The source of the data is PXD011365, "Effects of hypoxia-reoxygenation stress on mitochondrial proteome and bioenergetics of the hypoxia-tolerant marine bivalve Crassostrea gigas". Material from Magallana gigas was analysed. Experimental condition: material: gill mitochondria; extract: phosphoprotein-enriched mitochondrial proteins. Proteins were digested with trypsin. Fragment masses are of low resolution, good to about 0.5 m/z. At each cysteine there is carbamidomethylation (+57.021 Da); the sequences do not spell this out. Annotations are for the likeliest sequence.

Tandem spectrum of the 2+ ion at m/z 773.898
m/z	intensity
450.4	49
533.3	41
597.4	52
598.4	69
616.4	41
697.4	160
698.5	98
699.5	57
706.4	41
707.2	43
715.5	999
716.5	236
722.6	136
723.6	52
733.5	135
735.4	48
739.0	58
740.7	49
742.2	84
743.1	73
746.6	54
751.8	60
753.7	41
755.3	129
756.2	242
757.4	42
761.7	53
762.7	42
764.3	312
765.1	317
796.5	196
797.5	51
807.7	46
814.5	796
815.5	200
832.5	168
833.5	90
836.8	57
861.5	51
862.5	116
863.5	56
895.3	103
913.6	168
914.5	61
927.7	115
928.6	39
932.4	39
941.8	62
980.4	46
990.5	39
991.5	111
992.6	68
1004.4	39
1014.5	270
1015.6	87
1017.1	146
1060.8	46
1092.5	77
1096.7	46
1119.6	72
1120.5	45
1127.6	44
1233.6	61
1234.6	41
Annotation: 715.5: y7 | 814.5: y8 +V | 913.6: y9 +V | 1014.5: y10 +T | 1127.6: y11 +L | 533.3: b5 | 733.5: b7 +TV | 832.5: b8 +V | 697.4: y7-H2O | 796.5: y8-H2O | 616.4: b6-H2O | 765.1: p-H2O++ | 716.5: y7 isotope | 815.5: y8 isotope | 833.5: b8 isotope | 914.5: y9 isotope | 1015.6: y10 isotope
Top hit: CASTLTVVPSGGEIR - good
Modifications: only the fixed ones
Share of listed intensity explained: 54%
Bond coverage: 5 of 14
Residues whose order the peaks leave open: C1-T4, P9-R15